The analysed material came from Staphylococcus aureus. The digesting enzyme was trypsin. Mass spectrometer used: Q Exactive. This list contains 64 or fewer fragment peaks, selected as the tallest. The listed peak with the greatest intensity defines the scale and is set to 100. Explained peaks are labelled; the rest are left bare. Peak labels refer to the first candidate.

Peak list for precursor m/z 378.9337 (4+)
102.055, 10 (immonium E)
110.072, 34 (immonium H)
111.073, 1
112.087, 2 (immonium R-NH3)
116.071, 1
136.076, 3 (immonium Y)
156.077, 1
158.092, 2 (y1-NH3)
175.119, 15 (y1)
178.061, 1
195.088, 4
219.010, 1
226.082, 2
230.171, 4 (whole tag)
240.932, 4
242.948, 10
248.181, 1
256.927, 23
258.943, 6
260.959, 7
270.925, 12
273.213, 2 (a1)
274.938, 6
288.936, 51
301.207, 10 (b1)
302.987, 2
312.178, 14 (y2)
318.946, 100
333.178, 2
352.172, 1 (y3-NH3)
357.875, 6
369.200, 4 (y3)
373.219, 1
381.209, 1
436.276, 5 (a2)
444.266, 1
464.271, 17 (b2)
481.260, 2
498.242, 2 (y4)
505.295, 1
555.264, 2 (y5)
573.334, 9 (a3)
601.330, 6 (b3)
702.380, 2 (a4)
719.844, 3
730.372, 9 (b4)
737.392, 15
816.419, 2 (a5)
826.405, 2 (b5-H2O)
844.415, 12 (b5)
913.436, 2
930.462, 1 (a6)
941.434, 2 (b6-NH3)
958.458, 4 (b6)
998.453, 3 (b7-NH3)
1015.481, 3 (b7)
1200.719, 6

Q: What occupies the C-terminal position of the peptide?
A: R = arginine.

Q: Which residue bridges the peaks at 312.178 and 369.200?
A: The residue mass of glycine (G) is 57.021, which matches the gap of 57.022.

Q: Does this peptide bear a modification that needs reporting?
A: Yes, the peptide has a TMT 6/10/11-plex tag on the N-terminus.

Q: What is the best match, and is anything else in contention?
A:
* [+229.1629]-AYHENNGEGHR (99%)